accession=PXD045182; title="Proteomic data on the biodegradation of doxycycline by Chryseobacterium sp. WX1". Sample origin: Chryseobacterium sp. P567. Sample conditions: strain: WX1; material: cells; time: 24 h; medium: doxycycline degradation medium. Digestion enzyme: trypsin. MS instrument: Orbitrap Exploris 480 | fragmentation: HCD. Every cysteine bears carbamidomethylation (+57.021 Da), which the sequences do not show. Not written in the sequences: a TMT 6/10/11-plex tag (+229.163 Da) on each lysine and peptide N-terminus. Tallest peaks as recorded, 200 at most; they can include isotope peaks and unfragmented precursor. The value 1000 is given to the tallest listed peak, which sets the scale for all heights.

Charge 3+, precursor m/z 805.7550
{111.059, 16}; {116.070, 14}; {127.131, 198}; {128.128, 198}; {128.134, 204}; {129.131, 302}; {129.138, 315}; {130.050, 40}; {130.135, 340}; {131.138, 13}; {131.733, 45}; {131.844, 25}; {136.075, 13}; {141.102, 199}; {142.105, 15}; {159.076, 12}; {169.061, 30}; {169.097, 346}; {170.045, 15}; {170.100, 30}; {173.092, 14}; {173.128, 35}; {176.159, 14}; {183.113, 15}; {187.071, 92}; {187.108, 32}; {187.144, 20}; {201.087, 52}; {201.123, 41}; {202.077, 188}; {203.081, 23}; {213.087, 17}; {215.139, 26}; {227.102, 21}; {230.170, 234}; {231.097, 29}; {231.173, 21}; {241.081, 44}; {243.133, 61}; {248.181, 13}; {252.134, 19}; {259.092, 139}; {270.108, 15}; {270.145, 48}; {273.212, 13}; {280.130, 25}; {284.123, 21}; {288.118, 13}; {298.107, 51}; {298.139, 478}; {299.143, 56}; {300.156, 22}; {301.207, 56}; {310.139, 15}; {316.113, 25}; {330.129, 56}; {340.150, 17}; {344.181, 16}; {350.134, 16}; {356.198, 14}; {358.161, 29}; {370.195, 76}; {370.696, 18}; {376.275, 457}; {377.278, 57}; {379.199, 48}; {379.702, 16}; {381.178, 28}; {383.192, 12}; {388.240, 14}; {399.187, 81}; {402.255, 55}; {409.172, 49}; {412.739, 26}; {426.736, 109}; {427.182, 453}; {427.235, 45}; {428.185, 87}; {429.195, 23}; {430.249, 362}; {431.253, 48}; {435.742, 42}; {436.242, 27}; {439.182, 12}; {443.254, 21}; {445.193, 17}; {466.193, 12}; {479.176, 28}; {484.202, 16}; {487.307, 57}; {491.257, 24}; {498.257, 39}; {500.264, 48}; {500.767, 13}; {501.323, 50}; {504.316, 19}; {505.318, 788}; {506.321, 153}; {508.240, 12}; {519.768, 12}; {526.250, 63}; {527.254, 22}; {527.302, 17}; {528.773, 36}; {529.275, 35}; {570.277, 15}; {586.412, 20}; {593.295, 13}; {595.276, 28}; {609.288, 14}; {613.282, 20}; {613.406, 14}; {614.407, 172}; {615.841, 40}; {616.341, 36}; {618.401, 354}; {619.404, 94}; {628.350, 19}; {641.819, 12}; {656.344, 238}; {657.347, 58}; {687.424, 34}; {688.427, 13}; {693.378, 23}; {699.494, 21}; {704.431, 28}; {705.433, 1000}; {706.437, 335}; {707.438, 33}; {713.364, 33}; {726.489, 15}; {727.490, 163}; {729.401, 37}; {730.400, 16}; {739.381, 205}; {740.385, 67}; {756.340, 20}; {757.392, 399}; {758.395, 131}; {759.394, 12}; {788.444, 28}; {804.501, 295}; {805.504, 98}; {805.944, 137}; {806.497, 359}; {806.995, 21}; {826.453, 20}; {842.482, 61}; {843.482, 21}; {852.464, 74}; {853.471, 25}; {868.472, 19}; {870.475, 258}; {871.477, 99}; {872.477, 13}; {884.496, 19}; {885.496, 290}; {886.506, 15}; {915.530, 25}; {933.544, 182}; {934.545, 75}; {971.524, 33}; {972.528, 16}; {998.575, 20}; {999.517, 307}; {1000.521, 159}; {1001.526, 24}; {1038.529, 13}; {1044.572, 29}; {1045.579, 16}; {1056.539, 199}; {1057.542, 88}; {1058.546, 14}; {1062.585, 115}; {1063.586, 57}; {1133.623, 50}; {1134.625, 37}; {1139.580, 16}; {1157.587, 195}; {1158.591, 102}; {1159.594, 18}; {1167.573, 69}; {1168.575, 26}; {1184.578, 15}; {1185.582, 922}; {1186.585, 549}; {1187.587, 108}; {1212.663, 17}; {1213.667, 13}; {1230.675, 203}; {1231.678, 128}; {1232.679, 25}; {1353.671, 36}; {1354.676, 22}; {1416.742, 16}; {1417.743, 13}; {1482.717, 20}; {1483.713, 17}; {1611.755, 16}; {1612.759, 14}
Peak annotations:
376.275: y1
505.318: y2
618.401: y3
705.433: y4
933.544: y6
1062.585: y7
1133.623: y8
1230.675: y9
615.841: y9²⁺
1416.742: y11
301.207: b1
430.249: b2
527.302: b3
656.344: b4
757.392: b5
870.475: b6
999.517: b7
1056.539: b8
1185.582: b9
1353.671: b11
1482.717: b12
1611.755: b13
487.307: y2-H2O
687.424: y4-H2O
915.530: y6-H2O
1044.572: y7-H2O
1212.663: y9-H2O
739.381: b5-H2O
852.464: b6-H2O
1038.529: b8-H2O
1167.573: b9-H2O
273.212: a1
402.255: a2
628.350: a4
729.401: a5
842.482: a6
971.524: a7
1157.587: a9
141.102: internal-PA-CO
159.076: internal-EG-CO
169.061: internal-EG-H2O
169.097: internal-PA
173.092: internal-AE-CO
173.128: internal-SI-CO
183.113: internal-SI-H2O
187.071: internal-EG
187.108: internal-VS
187.144: internal-TL-CO
201.087: internal-AE
201.123: internal-SI
213.087: internal-ET-H2O
215.139: internal-TL
227.102: internal-EP
231.097: internal-ET
241.081: internal-EE-H2O
243.133: internal-LE
259.092: internal-EE
280.130: internal-EPA-H2O
284.123: internal-GEP
298.139: internal-EPA
300.156: internal-LEG
316.113: internal-EGE
330.129: internal-AEE
340.150: internal-EEV-H2O
344.181: internal-ETL
358.161: internal-EEV
427.182: internal-EPAE
429.195: internal-LEGE
445.193: internal-EEVS
526.250: internal-PAEEV
570.277: internal-PETLE
613.282: internal-PAEEVS
230.170: cleaved tag
127.131: tag reporter
128.128: tag reporter
128.134: tag reporter
129.131: tag reporter
129.138: tag reporter
130.135: tag reporter
131.138: tag reporter
142.105: internal-PA-CO+i
170.100: internal-PA+i
231.173: cleaved tag+i
299.143: internal-EPA+i
377.278: y1+i
428.185: internal-EPAE+i
431.253: b2+i
506.321: y2+i
527.254: internal-PAEEV+i
616.341: y9²⁺+i
619.404: y3+i
657.347: b4+i
688.427: y4-H2O+i
706.437: y4+i
707.438: y4+2i
730.400: a5+i
740.385: b5-H2O+i
758.395: b5+i
759.394: b5+2i
843.482: a6+i
853.471: b6-H2O+i
871.477: b6+i
872.477: b6+2i
934.545: y6+i
972.528: a7+i
1000.521: b7+i
1001.526: b7+2i
1045.579: y7-H2O+i
1057.542: b8+i
1058.546: b8+2i
1063.586: y7+i
1134.625: y8+i
1158.591: a9+i
1159.594: a9+2i
1168.575: b9-H2O+i
1186.585: b9+i
1187.587: b9+2i
1213.667: y9-H2O+i
1231.678: y9+i
1232.679: y9+2i
1354.676: b11+i
1417.743: y11+i
1483.713: b12+i
1612.759: b13+i
Best hit: AEPETLEGEPAEEVSIEK, 0.99
Modifications: only the fixed ones
Chemical formula: C99[13C]8H173N21[15N]2O39
Calculated mass: 2414.2470 Da
Mass error: -1.6 ppm
Bonds covered: 17 of 17
Neutral mass: 2414.243 Da
Order taken from the database: none